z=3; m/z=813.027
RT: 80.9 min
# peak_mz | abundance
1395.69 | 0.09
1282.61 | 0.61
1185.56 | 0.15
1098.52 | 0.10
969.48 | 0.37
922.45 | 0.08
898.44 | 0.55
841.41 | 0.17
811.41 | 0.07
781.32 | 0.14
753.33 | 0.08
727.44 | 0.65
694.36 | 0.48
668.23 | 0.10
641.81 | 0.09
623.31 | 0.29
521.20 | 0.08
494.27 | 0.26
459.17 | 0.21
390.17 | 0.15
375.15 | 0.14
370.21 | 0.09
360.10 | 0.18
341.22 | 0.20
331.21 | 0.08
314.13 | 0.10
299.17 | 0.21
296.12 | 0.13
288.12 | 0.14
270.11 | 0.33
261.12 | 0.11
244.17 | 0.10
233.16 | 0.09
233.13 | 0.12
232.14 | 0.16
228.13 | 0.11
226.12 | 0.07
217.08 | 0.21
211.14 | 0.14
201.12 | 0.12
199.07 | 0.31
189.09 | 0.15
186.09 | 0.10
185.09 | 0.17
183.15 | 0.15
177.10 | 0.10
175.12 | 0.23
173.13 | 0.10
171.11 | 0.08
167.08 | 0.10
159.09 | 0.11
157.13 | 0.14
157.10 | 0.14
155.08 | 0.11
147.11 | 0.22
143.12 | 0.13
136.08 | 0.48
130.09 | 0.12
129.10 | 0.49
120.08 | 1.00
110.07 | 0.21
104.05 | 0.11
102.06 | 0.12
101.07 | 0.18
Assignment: DTASPYEMM(+15.99)LPSEAGFAEYVGR
Estimated confidence: 50%
Competing matches: DTASPYEM(+15.99)MLPSEAGFAEYVGR [45%]
Too few site-determining ions to place the modification firmly.
Measured neutral mass: 2436.059 Da
Peak identities, taking the likeliest candidate:
120.08 Imm-F
1282.61 y12
898.44 y8
129.10 int. VG-CO
136.08 Imm-Y
694.36 y6
969.48 y9
270.11 b3-H2O
199.07 b2-H2O
623.31 y5
494.27 y4
175.12 y1
217.08 b2
185.09 int. SP
841.41 y7
232.14 y2
189.09 a2
390.17 int. PYE
183.15 int. LP-CO
1185.56 y11
157.10 int. VG
781.32 int. PYEMM(+15.99)L
211.14 int. LP
375.15 b4
288.12 b3
296.12 int. PSE-H2O
233.13 int. PY-CO
102.06 Imm-E
104.05 Imm-M
261.12 int. PY
1098.52 y10
167.08 int. SP-H2O
314.13 int. PSE
1395.69 y13
641.81 y12++
331.21 y3
521.20 int. PYEM

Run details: The sample derives from Homo sapiens. Proteins were cut into peptides with trypsin. The data were collected using HCD fragmentation.